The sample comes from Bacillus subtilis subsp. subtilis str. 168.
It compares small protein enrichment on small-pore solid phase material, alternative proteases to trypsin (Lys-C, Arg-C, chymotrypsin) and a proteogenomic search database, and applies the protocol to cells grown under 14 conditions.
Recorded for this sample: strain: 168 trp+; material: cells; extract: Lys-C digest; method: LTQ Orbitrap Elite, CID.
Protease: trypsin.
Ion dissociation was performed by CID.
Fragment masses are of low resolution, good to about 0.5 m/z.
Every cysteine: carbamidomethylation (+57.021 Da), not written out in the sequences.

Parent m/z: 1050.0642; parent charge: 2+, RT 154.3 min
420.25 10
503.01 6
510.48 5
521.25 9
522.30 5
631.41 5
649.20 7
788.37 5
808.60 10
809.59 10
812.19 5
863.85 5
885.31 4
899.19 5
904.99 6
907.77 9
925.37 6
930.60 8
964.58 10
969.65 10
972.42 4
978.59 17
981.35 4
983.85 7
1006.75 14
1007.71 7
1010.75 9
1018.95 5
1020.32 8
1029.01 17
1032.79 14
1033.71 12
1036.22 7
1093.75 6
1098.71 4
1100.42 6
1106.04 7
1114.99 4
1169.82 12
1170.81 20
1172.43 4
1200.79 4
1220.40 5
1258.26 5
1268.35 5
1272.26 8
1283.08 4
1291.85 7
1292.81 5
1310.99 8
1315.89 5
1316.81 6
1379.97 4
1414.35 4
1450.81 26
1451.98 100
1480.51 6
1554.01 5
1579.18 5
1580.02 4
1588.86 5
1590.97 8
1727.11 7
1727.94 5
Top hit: [Carbamyl]-TQFTQPALYVVNALSYLK (prob. 0.90)
Mods: carbamylation on the N-terminus
Molecular formula: C98H151N23O28
Theoretical neutral mass: 2098.1099 Da
Matched intensity: 23%
Backbone bonds with an ion: 8 of 17
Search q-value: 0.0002
Species: Bacillus subtilis
Precursor neutral mass: 2098.114 Da
Stretches of unproven order: T1-F3, P6-L8, N12-L14, S15-K18
Peak assignments: 420.25 b3, 510.48 y4, 521.25 b4, 631.41 b5-H2O, 808.60 y7, 907.77 y8, 930.60 b8, 1006.75 y9, 1007.71 y9 M+1, 1093.75 b9, 1169.82 y10, 1291.85 b11, 1292.81 b11 M+1, 1450.81 y13